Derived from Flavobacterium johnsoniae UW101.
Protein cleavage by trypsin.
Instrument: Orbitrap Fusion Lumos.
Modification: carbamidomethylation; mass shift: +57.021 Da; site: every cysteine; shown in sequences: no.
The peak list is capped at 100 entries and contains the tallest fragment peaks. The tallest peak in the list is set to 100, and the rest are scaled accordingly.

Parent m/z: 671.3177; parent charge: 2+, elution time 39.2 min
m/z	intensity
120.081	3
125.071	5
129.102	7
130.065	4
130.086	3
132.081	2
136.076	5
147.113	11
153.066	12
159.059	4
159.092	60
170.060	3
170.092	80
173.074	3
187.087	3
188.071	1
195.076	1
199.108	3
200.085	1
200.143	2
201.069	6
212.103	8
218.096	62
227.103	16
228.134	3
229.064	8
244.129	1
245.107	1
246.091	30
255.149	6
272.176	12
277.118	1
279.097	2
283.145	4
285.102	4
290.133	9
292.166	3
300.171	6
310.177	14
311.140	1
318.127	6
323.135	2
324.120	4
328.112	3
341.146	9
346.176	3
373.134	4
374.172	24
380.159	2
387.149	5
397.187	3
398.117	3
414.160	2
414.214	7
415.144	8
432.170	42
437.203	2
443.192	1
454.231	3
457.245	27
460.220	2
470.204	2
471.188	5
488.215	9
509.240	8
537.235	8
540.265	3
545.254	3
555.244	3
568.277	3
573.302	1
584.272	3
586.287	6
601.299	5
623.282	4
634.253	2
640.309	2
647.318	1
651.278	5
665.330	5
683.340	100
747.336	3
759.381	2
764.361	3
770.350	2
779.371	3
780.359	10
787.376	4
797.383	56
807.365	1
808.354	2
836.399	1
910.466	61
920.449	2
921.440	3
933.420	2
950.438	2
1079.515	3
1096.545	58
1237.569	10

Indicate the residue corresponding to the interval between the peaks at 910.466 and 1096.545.
A difference of 186.079 is observed; it matches tryptophan (W), residue mass 186.079.

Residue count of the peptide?
Residue count: 10.

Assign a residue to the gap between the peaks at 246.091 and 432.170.
The residue matching the gap of 186.079 is tryptophan (W), residue mass 186.079.

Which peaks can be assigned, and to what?
| m/z | ion |
|---|---|
| 147.113 | y1 |
| 310.177 | y2 |
| 457.245 | y3 |
| 586.287 | y4 |
| 683.340 | y5 |
| 797.383 | y6 |
| 910.466 | y7 |
| 1096.545 | y8 |
| 246.091 | b2 |
| 432.170 | b3 |
| 545.254 | b4 |
| 129.102 | y1-H2O |
| 130.086 | y1-NH3 |
| 292.166 | y2-H2O |
| 568.277 | y4-H2O |
| 665.330 | y5-H2O |
| 779.371 | y6-H2O |
| 780.359 | y6-NH3 |
| 1079.515 | y8-NH3 |
| 540.265 | y8-NH3++ |
| 229.064 | b2-NH3 |
| 414.160 | b3-H2O |
| 415.144 | b3-NH3 |
| 218.096 | a2 |
| 199.108 | int PE-CO |
| 212.103 | int NP |
| 227.103 | int PE |
| 228.134 | int LN |
| 272.176 | int WL-CO |
| 277.118 | int EF |
| 283.145 | int FY-CO |
| 290.133 | int MW-CO |
| 300.171 | int WL |
| 311.140 | int FY |
| 318.127 | int MW |
| 323.135 | int NPE-H2O |
| 341.146 | int NPE |
| 374.172 | int PEF |
| 414.214 | int WLN |
| 454.231 | int LNPE |
| 488.215 | int NPEF |
| 537.235 | int PEFY |
| 120.081 | imm(F) |
| 136.076 | imm(Y) |
| 159.092 | imm(W) |

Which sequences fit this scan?
NMWLNPEFYK, 99%

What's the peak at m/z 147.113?
m/z 147.113 is labelled y1, which refers to the last residue (K), charge 1+.